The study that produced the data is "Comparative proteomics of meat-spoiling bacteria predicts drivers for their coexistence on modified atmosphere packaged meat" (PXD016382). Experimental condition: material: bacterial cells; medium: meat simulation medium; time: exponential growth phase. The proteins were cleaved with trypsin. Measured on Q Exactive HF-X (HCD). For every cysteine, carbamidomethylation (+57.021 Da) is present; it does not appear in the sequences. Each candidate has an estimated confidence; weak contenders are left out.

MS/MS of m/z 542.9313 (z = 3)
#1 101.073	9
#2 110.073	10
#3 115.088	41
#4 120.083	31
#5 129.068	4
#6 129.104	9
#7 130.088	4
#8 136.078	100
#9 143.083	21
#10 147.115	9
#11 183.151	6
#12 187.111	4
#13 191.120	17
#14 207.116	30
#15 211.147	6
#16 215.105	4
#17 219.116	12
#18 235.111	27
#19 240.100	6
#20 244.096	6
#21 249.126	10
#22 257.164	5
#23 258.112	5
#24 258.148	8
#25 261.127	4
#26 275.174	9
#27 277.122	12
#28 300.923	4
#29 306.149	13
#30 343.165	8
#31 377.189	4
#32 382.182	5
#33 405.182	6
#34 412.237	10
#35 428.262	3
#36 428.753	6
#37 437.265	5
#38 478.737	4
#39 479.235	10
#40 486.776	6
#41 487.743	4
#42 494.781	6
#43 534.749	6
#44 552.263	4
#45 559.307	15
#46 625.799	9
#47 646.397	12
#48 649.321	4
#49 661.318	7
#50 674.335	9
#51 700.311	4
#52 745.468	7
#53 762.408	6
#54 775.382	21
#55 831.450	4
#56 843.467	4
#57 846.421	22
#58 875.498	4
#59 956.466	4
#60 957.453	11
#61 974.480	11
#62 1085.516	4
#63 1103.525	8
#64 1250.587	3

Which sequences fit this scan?
AAYAFEQATDFHQK, very strong, 99%

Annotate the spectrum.
- imm Q, 101.073
- imm H, 110.073
- a2, 115.088
- imm F, 120.083
- y1-H2O, 129.104
- y1-NH3, 130.088
- imm Y, 136.078
- b2, 143.083
- y1, 147.115
- internal AF-CO, 191.120
- internal AY-CO, 207.116
- internal AF, 219.116
- internal AY, 235.111
- internal EQ-H2O, 240.100
- internal FE-CO, 249.126
- y2-H2O, 257.164
- internal EQ, 258.112
- y2-NH3, 258.148
- y2, 275.174
- internal FE, 277.122
- b3, 306.149
- b4, 377.189
- internal YAF, 382.182
- internal FEQ, 405.182
- y3, 412.237
- y8-H2O++, 478.737
- y8-NH3++, 479.235
- y8++, 487.743
- y9++, 552.263
- y4, 559.307
- y10++, 625.799
- y11++, 661.318
- y5, 674.335
- y6, 775.382
- y7, 846.421
- y8-H2O, 956.466
- y8-NH3, 957.453
- y8, 974.480
- y9-H2O, 1085.516
- y9, 1103.525
- y10, 1250.587

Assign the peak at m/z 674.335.
Ion y5 is the peak at m/z 674.335: the last 5 residues (DFHQK), charge 1+.

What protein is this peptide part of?
Glutamyl-tRNA(Gln) amidotransferase subunit A (gatA, A0AAW9K2H9, Carnobacterium maltaromaticum), residues 467 to 480.

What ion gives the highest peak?
What appears at m/z 136.078 is imm Y, namely the immonium ion of tyrosine.